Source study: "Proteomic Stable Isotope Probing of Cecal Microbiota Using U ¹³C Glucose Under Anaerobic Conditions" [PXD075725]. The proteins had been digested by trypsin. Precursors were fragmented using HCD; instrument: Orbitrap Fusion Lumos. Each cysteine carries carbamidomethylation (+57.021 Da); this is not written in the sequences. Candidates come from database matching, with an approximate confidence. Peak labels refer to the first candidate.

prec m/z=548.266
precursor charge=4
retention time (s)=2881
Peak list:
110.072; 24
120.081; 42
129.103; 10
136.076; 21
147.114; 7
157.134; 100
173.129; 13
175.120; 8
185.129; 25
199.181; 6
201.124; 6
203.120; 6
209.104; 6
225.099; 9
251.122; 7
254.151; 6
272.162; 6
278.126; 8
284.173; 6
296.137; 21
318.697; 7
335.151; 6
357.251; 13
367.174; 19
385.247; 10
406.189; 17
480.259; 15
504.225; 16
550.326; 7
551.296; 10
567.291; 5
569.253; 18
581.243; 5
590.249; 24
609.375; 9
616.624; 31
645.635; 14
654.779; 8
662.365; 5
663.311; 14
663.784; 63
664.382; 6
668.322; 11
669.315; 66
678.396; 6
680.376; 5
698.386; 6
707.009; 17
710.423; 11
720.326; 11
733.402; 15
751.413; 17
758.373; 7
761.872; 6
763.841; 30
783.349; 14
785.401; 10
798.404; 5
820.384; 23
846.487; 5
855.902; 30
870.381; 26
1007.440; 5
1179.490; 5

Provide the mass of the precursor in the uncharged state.
The expression (m/z − 1.00728) × 4 evaluates to 2189.035 Da.

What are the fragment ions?
175.120 = y1 +R, 335.151 = y2 +C, 406.189 = y3 +A, 569.253 = y4 +Y, 668.322 = y5 +V, 783.349 = y6 +D, 870.381 = y7 +S, 1007.440 = y8 +H, 504.225 = y8²⁺, 1179.490 = y10 +GD, 590.249 = y10²⁺, 663.784 = y11²⁺ +F, 720.326 = y12²⁺ +I, 763.841 = y13²⁺ +S, 820.384 = y14²⁺ +L, 855.902 = y15²⁺ +A, 616.624 = y16³⁺ +H, 645.635 = y17³⁺ +S, 669.315 = y18³⁺ +A, 707.009 = y19³⁺ +L, 185.129 = b2 +AL, 480.259 = b5 +ASH, 551.296 = b6 +A, 664.382 = b7 +L, 751.413 = b8 +S, 761.872 = b15²⁺, 581.243 = y10-H2O²⁺, 654.779 = y11-H2O²⁺, 733.402 = b8-H2O, 846.487 = b9-H2O, 157.134 = a2, 173.129 = LS-CO internal, 201.124 = LS internal, 209.104 = HA internal, 225.099 = SH internal, 254.151 = LAS-H2O internal, 272.162 = LAS internal, 278.126 = ASH-H2O internal, 296.137 = ASH internal, 367.174 = ASHA internal, 385.247 = ALSI internal, 110.072 = H immonium, 120.081 = F immonium, 136.076 = Y immonium

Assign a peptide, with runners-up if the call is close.
#1 ALASHALSIFGDHSDVYACR	0.99

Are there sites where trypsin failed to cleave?
Zero.